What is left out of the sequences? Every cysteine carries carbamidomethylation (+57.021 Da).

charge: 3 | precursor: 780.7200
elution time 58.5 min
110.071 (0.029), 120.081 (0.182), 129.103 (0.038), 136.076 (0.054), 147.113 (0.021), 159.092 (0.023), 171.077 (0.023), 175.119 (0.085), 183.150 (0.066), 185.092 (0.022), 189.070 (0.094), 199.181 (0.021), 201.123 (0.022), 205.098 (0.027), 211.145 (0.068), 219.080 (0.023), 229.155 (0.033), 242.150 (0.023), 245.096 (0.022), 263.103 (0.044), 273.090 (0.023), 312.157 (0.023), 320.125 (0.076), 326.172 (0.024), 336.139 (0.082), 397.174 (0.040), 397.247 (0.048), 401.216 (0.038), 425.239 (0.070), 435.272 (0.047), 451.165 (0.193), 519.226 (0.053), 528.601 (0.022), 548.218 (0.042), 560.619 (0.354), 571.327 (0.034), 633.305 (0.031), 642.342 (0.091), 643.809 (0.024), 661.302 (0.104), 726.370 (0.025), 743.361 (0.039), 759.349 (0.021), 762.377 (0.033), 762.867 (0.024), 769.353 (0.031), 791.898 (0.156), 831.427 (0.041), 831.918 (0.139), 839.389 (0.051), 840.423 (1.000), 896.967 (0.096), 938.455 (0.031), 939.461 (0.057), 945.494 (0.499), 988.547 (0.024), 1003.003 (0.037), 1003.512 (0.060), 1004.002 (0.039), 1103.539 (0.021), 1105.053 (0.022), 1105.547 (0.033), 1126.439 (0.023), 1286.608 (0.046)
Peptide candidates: {"MGFDPLPPSDTIYSYVRPER": "99%"}
Modifications: none; Monoisotopic mass: 2339.1256 Da; Error: +5.4 ppm; Matched intensity: 71%; Backbone bonds with an ion: 10 of 19; Order not fixed by the main ion series: P8-D10, T11-R17, P18-E19
Fragment assignments:
120.081,F immonium
136.076,Y immonium
175.119,y1
183.150,internal-PL-CO
185.092,internal-PS
189.070,b2
205.098,internal-GF
211.145,internal-PL
263.103,internal-FD
320.125,internal-GFD
326.172,internal-DPL
336.139,b3
397.174,internal-PPSD
401.216,y3
451.165,b4
548.218,b5
633.305,a6
642.342,y10(2+)
661.302,b6
791.898,y13(2+)
831.427,y14-H2O(2+)
831.918,y14-NH3(2+)
840.423,y14(2+)
896.967,y15(2+)
945.494,y16(2+)
1003.003,y17(2+)
1003.512,y17(2+) 13C
1105.053,y19(2+)
1105.547,y19(2+) 13C

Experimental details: Organism of origin: Homo sapiens. The data were collected using HCD fragmentation.